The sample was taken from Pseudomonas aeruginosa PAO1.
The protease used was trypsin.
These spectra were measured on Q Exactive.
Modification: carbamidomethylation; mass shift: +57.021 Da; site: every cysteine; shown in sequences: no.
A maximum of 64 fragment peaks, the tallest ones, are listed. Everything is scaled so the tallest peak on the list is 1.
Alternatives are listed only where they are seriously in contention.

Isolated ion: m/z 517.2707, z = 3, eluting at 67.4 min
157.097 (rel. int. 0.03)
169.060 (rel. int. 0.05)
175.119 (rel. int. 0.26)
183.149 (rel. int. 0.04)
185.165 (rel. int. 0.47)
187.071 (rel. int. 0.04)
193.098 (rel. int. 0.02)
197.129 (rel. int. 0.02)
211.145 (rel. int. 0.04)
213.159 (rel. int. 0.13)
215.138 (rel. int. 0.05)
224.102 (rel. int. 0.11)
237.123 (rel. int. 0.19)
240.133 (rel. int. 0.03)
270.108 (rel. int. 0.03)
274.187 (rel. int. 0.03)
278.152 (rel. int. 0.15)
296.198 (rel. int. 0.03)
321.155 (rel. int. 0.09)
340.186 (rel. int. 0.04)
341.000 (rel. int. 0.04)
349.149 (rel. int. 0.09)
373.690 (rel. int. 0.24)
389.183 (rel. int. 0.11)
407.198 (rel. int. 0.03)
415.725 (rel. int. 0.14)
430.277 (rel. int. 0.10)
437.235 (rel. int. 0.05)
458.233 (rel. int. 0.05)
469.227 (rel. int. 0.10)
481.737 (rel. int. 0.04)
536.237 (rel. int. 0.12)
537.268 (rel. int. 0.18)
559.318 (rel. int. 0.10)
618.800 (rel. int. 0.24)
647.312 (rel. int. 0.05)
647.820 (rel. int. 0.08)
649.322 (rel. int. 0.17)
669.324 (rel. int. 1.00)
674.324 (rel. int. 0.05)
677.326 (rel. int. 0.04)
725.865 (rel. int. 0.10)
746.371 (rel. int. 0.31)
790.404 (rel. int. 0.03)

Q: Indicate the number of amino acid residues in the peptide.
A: The peptide has 14 residues.

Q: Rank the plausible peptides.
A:
* VITYGADRDEALAR [very strong, 99%]

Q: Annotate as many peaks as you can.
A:
| m/z | ion |
|---|---|
| 175.119 | y1 |
| 185.165 | a2 |
| 187.071 | int AD |
| 197.129 | int IT-H2O |
| 213.159 | b2 |
| 215.138 | int IT |
| 296.198 | b3-H2O |
| 415.725 | y7^2+ |
| 430.277 | y4 |
| 537.268 | y10^2+ |
| 559.318 | y5 |
| 618.800 | y11^2+ |
| 669.324 | y12^2+ |
| 725.865 | y13^2+ |

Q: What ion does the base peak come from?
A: At m/z 669.324: y12^2+, corresponding to the last 12 residues (TYGADRDEALAR), charge 2+.

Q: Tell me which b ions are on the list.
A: b2.

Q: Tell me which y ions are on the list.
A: y1, y4, y5, y7, y10, y11, y12 and y13.